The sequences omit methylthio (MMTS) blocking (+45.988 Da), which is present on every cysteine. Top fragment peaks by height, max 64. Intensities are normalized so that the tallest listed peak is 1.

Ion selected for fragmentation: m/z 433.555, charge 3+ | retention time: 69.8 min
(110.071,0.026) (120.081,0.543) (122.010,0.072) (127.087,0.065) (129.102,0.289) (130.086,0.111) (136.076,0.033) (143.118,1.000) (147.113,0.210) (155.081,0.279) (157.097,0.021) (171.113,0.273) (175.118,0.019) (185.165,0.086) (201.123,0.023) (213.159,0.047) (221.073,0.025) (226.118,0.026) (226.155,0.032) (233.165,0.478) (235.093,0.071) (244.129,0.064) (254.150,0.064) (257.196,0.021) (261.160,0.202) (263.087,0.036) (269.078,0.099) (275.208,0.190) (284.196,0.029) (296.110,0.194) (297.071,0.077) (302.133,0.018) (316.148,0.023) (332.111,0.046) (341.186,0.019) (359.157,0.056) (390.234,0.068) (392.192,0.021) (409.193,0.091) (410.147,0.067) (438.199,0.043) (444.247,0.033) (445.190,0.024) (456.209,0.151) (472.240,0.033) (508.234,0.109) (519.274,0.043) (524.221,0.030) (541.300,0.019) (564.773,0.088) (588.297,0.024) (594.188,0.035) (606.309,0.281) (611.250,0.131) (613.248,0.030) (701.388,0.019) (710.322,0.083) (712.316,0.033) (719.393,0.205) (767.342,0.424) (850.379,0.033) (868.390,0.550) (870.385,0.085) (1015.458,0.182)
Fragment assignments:
immonium F 120.081
y(1)-H2O 129.102
y(1)-NH3 130.086
a(2) 143.118
y(1) 147.113
b(2) 171.113
VL-CO internal 185.165
LS internal 201.123
VL internal 213.159
LF-CO internal 233.165
CL-CO internal 235.093
DK internal 244.129
y(2)-H2O 257.196
LF internal 261.160
CL internal 263.087
FC-CO internal 269.078
y(2) 275.208
b(3) 284.196
FC internal 297.071
SED internal 332.111
y(3) 390.234
LSED internal 445.190
y(8)++ 508.234
y(4) 519.274
y(9)++ 564.773
y(5)-H2O 588.297
y(5) 606.309
y(6)-H2O 701.388
y(6) 719.393
y(7)-H2O 850.379
y(7) 868.390
y(8) 1015.458
Candidates, best first:
1. AVLFCLSEDKK (almost certain)
PTMs: only the fixed ones
Elemental formula: C57H95N13O17S2
Observed mass: 1297.643 Da

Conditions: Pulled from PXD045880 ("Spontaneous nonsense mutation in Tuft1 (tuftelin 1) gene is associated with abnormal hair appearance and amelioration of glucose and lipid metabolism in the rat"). Taxon: Rattus norvegicus. The sample: strain: BXH6 recombinant inbred; material: liver; genotype: wild type. Peptides were generated by digestion with trypsin. Peptides were fragmented with HCD and the spectra were recorded on Orbitrap Exploris 480.